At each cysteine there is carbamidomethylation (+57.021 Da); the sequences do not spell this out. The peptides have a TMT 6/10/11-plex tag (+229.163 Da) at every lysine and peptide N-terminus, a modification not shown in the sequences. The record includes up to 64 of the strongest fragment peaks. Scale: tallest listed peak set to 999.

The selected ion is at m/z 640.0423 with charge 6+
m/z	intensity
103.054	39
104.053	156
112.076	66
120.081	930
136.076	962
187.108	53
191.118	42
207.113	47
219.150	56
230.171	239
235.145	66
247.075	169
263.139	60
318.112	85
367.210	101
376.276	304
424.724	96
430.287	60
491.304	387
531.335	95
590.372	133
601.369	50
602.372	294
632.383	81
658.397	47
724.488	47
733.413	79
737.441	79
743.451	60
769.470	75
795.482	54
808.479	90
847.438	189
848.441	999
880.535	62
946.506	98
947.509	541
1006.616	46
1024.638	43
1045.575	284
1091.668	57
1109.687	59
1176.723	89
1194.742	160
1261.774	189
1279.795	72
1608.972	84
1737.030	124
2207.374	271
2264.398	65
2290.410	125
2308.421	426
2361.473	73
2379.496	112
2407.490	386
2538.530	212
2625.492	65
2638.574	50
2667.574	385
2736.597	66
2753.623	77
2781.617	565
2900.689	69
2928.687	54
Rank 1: HKPKATEEQLKTVMENFVAFVDK (firm)
Molecular formula: C161[13C]20H293N36[15N]5O46S | Monoisotopic mass: 3834.2092 Da | Error: +0.2 ppm | Intensity explained: 47% | Protein's organism: Bos taurus
Peak assignments:
104.05  imm M
120.08  imm F
230.17  whole tag
376.28  y1
491.30  y2
590.37  y3
724.49  b2
737.44  y4
808.48  y5
1608.97  b8
1737.03  b9
2207.37  b11
2290.41  b12-H2O
2308.42  b12
2379.50  a13
2407.49  b13
2538.53  b14
2667.57  b15
2753.62  a16
2781.62  b16
2900.69  a17
2928.69  b17

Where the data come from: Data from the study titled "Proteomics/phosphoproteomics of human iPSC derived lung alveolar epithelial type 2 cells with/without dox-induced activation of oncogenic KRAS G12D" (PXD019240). This sample is of Homo sapiens origin. Sample details: strain: iPSC line with NKX2-1 GFP and SFTPC tdTomato reporters; material: iPSC-derived alveolar epithelial type 2 cells; genotype: doxycycline-inducible KRAS G12D in AAVS1; extract: whole proteome; tmt mix: doxycycline vs vehicle. The peptides come from proteins digested with trypsin. Instrument used: Q Exactive HF-X. Fragment peaks have been charge-reduced to 1+ wherever their charge could be determined.